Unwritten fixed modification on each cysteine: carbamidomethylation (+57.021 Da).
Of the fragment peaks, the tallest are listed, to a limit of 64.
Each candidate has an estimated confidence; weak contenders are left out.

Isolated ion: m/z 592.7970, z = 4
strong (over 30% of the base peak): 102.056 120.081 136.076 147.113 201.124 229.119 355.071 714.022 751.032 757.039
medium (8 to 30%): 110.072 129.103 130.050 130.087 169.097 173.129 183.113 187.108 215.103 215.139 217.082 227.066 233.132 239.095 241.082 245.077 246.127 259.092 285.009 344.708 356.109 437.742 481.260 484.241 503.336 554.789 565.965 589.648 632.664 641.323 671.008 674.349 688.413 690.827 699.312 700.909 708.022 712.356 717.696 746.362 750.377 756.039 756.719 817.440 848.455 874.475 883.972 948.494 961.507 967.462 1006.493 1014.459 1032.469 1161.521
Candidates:
1) VEEDEAGGRFVAFSGEGQSLRK (99%)
Mods: none
Calculated mass: 2367.1455 Da
Precursor error: +5.6 ppm
Bond coverage: 12 of 21
Measured neutral mass: 2367.159 Da
Ion assignments:
147.113	y1
503.336	y4
688.413	y6
344.708	y6(2+)
874.475	y8
437.742	y8(2+)
961.507	y9
481.260	y9(2+)
554.789	y10(2+)
848.455	y16(2+)
565.965	y16(3+)
883.972	y17(2+)
589.648	y17(3+)
948.494	y18(2+)
632.664	y18(3+)
671.008	y19(3+)
714.022	y20(3+)
757.039	y21(3+)
229.119	b2
129.103	y1-H2O
130.087	y1-NH3
201.124	a2
217.082	int(ED-CO)
227.066	int(ED-H2O)
241.082	int(EE-H2O)
245.077	int(ED)
259.092	int(EE)
102.056	imm(E)
120.081	imm(F)

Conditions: The biological source of the sample is Homo sapiens. FFPE tissue microdissection, protein extraction, digestion, LC-MS/MS on Q Exactive; total protein approach quantification. Sample details: material: colorectal tissue, microdissected cells (FFPE); clinical group: cancer. The enzyme used for digestion was trypsin. Fragmentation technique: HCD.